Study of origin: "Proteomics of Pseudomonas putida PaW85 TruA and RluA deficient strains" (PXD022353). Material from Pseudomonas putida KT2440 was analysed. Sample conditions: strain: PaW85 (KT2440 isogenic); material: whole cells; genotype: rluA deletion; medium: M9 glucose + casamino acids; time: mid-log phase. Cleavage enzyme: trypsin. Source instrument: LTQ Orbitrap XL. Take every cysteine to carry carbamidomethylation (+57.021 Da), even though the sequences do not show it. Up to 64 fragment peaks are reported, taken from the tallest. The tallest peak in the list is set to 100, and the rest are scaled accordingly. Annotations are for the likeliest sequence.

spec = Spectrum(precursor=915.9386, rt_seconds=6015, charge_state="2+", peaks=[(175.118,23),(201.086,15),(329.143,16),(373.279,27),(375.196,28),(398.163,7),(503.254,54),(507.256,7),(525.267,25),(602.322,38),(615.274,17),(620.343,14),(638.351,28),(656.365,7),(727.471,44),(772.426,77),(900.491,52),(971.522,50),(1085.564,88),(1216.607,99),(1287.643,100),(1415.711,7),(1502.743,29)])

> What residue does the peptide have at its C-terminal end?
R = arginine.

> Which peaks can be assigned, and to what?
175.118 (y1), 201.086 (b2), 329.143 (b3), 375.196 (y3), 398.163 (b4-H2O), 503.254 (y4), 602.322 (y5), 615.274 (b6), 772.426 (y7), 900.491 (y8), 971.522 (y9), 1085.564 (y10), 1216.607 (y11), 1287.643 (y12), 1415.711 (y13), 1502.743 (y14)

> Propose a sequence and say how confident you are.
AEQSQAMNAQGLVQAER, probability 99%